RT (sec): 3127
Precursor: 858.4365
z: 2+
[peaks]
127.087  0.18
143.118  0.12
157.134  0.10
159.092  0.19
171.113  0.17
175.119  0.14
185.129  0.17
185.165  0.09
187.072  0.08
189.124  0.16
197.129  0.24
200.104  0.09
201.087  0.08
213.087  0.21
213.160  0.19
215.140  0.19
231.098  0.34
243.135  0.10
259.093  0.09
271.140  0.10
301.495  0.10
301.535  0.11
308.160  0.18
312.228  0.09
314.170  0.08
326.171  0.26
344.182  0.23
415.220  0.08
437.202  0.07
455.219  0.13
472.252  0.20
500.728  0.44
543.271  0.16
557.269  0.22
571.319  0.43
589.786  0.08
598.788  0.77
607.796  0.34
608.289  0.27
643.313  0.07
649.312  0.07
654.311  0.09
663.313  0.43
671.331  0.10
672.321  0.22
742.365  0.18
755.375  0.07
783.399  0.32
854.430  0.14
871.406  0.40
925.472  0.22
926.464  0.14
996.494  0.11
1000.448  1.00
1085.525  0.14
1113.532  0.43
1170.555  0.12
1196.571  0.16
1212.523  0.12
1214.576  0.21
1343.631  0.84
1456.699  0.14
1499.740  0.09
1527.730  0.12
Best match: AWRGEAAEELTEIAVA 0.50; else AWRGEAAEEITEIAVA 0.50
Mass alone cannot separate the I and L versions.
Fragment assignments (top candidate): 1000.45 [b9] | 1343.63 [b12] | 598.79 [b11-H2O++] | 500.73 [b9++] | 1113.53 [b10] | 663.31 [b12-H2O++] | 871.41 [b8] | 607.80 [b11++] | 231.10 [internal-TE] | 326.17 [internal-ELT-H2O] | 197.13 [internal-LT-H2O] | 344.18 [internal-ELT] | 672.32 [b12++] | 557.27 [b10++] | 1214.58 [b11] | 213.09 [internal-TE-H2O] | 215.14 [internal-LT] | 159.09 [Imm-W] | 742.37 [b7] | 171.11 [y2-H2O] | 185.13 [internal-IA] | 189.12 [y2] | 1196.57 [b11-H2O] | 1456.70 [b13] | 1527.73 [b14] | 157.13 [internal-IA-CO] | 671.33 [b6] | 243.14 [internal-EL] | 654.31 [b6-NH3] | 259.09 [internal-EE] | 1499.74 [a14] | 415.22 [internal-TEIA] | 201.09 [internal-EA] | 187.07 [internal-GE] | 314.17 [internal-EIA] | 755.38 [b14-H2O++]

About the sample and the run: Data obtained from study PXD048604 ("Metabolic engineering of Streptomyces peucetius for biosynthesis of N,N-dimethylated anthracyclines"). Sample species: Streptomyces peucetius subsp. caesius. Peptides were generated by digestion with trypsin. Fragmentation by HCD; spectra measured on Q Exactive HF.